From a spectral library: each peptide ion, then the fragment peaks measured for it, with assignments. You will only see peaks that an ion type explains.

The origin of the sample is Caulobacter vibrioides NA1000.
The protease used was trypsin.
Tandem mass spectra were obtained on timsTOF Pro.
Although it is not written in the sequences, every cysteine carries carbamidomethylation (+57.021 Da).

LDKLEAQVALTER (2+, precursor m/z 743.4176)
BEGIN PEAKS
452.284[3] b_4-H2O
470.296[4] b_4
518.294[4] y_4
589.334[6] y_5
599.337[2] b_5
629.361[7] y_11²⁺
652.359[3] b_6-H2O
670.376[6] b_6
688.396[2] y_6
734.401[2] parent-H2O²⁺
734.915[4] parent-NH3²⁺
798.434[1] b_7
816.465[3] y_7
869.489[1] y_8-H2O
887.488[6] y_8
1016.538[15] y_9
1129.629[3] y_10
1485.826[100] parent
END PEAKS
Match confidence: 99%